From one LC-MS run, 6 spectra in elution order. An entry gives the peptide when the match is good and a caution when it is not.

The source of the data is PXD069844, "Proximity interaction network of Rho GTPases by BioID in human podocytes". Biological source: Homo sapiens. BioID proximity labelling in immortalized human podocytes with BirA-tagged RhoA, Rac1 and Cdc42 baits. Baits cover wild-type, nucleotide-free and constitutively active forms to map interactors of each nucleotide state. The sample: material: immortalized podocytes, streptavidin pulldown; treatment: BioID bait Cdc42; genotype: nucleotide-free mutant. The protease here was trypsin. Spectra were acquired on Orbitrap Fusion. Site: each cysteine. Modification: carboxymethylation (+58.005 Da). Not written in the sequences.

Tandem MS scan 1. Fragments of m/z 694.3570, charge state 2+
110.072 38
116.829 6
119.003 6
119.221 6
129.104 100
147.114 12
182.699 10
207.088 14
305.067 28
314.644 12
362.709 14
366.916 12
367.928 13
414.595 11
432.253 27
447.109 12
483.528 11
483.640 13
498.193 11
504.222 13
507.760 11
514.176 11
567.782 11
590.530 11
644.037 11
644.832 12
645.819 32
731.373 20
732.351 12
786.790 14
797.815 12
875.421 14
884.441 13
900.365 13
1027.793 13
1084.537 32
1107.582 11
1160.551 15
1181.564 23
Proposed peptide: KEDIAVNGEVEGK (fair)
What each peak is:
  129.104 y1-H2O
  432.253 y4
  884.441 y9-H2O
  732.351 y7
  147.114 y1

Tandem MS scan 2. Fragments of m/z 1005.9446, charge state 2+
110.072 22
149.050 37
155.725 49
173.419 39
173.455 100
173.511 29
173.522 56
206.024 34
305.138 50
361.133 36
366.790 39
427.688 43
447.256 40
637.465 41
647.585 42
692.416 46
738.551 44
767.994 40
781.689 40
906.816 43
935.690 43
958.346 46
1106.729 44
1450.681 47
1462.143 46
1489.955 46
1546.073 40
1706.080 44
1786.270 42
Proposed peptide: not identified

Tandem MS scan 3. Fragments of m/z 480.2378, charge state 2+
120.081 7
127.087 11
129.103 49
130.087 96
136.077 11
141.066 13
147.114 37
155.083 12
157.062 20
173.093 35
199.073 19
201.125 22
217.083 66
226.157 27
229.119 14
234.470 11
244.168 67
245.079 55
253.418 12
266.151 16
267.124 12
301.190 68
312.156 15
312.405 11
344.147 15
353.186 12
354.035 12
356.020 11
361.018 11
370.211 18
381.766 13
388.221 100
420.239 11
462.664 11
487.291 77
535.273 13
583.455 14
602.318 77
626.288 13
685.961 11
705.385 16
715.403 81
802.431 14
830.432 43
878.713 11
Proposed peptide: no reliable match

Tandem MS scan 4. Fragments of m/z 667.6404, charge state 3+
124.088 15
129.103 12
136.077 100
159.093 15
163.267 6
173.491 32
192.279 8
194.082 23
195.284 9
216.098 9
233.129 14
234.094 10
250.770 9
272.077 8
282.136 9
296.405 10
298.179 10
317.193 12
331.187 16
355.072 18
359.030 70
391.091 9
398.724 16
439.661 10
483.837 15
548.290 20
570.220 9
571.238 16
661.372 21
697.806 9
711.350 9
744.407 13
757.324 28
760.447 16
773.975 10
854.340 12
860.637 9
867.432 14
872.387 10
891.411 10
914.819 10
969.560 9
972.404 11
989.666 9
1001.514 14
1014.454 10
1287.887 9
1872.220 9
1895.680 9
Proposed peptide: no reliable match

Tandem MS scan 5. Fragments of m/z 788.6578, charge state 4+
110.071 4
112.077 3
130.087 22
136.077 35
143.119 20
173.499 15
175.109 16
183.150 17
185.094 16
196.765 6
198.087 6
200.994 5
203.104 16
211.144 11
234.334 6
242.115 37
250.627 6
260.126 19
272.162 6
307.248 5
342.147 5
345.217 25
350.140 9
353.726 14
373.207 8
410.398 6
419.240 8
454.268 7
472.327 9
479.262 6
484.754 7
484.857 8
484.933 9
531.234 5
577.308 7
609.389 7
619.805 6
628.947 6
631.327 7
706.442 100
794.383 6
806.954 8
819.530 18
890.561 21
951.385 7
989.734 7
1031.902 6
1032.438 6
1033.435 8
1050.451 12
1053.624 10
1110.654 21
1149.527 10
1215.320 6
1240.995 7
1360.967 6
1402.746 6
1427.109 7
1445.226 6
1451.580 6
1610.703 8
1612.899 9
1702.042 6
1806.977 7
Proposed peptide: unidentified

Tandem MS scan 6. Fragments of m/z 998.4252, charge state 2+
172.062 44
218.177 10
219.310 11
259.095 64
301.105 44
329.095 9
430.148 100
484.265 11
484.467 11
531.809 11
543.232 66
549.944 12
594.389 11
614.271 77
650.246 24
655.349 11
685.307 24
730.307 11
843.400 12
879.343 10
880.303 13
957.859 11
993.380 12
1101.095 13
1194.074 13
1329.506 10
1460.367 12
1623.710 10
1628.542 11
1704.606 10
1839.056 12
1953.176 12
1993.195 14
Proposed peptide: unidentified